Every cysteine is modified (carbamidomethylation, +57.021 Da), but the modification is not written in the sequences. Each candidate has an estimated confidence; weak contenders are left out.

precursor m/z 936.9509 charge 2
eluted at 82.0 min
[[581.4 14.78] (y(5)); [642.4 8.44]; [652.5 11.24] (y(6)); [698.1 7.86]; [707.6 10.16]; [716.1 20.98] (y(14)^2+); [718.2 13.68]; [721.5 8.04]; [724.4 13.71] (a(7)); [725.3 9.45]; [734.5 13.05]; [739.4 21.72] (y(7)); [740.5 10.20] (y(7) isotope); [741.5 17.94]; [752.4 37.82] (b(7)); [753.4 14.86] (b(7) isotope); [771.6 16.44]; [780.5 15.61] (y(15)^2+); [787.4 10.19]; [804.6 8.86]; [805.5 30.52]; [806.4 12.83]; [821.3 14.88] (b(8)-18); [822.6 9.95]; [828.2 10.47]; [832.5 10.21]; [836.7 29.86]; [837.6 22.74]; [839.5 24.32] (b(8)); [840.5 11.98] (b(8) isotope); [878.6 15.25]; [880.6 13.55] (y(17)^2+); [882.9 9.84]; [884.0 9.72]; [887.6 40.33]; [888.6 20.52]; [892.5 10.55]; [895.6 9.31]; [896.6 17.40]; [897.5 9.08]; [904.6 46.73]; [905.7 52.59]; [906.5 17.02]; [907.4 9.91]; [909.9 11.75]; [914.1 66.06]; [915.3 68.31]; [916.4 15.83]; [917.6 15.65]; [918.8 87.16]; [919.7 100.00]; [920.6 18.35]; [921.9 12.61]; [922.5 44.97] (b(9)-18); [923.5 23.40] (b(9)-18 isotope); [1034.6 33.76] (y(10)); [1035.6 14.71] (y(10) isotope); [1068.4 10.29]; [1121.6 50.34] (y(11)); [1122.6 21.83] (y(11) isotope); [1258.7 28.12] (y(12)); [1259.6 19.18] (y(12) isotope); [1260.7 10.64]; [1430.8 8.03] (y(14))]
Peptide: LSLEGDHSTPPSAYGS[Formyl]VK
Match probability: 0.75
Close rivals: LSLEGDHSTPPS[Formyl]AYGSVK 0.05

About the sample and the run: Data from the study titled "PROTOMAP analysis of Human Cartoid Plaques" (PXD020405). The sample was taken from Homo sapiens. The study compares the proteome of ruptured (ulcerated) regions of human carotid atherosclerotic plaques with stable plaque tissue from the same specimens, using the PROTOMAP approach. Recorded for this sample: material: carotid atherosclerotic plaque tissue; clinical group: carotid atherosclerosis; method: SDS-PAGE in-gel tryptic digest, label-free LC-MS/MS; fraction: gel band 15. Digested with trypsin. The method of fragmentation was CID. Fragment tolerance: 0.5 m/z.